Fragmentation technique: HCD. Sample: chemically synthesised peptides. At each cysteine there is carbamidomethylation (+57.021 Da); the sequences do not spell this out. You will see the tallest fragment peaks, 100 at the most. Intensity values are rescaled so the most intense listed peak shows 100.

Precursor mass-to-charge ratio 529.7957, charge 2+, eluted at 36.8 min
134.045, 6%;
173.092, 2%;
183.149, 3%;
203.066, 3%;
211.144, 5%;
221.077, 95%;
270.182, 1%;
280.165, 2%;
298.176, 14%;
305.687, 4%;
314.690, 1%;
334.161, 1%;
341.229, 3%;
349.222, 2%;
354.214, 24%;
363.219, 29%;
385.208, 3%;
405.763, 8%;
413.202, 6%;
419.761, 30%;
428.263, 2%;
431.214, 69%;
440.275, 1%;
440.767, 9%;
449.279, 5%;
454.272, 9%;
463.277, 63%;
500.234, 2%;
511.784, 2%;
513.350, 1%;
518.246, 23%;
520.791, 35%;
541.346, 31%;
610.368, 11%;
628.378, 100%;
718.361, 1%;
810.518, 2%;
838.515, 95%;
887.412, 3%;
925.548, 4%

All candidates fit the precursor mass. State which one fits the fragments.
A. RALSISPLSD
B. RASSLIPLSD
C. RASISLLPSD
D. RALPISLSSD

A, RALSISPLSD.

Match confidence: almost certain, 99%
Ion assignments: 134.045 [y1], 183.149 [PL-CO internal], 203.066 [y2-H2O], 211.144 [PL internal], 221.077 [y2], 280.165 [ISP-H2O internal], 298.176 [ISP internal], 305.687 [b6-H2O²⁺], 314.690 [b6²⁺], 334.161 [y3], 341.229 [b3], 354.214 [b7-H2O²⁺], 363.219 [b7²⁺], 385.208 [SISP internal], 413.202 [y4-H2O], 419.761 [b8²⁺], 428.263 [b4], 431.214 [y4], 454.272 [b9-H2O²⁺], 463.277 [b9²⁺], 500.234 [y5-H2O], 513.350 [a5], 518.246 [y5], 520.791 [parent-H2O²⁺], 541.346 [b5], 610.368 [b6-H2O], 628.378 [b6], 718.361 [y7], 810.518 [a8], 838.515 [b8], 925.548 [b9]